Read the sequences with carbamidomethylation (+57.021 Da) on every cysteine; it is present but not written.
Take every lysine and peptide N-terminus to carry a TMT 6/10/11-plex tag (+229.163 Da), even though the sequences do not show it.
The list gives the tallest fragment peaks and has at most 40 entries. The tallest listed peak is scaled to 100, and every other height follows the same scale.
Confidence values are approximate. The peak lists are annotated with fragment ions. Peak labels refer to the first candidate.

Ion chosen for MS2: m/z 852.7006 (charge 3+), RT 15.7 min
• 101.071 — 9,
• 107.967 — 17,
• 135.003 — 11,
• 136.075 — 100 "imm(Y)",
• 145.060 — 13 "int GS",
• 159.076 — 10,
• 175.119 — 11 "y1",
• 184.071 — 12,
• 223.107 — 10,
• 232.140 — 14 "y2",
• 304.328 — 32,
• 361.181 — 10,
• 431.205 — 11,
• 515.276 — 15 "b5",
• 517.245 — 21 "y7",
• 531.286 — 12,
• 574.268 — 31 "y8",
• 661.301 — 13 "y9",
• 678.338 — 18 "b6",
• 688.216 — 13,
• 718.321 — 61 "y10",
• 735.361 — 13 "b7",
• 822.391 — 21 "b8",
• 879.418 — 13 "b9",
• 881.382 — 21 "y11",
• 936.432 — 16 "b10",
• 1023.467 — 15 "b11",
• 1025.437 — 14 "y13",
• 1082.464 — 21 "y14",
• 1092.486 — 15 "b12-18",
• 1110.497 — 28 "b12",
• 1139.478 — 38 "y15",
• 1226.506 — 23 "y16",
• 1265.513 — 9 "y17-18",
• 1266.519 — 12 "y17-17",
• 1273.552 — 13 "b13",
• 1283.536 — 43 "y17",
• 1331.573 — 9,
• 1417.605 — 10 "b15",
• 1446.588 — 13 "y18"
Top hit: GGGGGYGSGGSSYGSGGGSYGSGGGGGGGR (0.99)
PTMs: only the fixed ones; Theoretical neutral mass: 2555.0860 Da; Mass error: -2.4 ppm; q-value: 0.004; From protein: Keratin, type II cytoskeletal 1 (KRT1, P04264); Species: Homo sapiens; Observed mass: 2555.080 Da; Cleavage: one end was not made by the enzyme; Stretches of unproven order: G1-G5, G18-S19

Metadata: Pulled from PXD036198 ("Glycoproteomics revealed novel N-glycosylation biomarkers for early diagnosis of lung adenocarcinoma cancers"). The sample was taken from Homo sapiens. The protein sample was treated with trypsin for digestion. Run on Q Exactive HF, fragmented with HCD.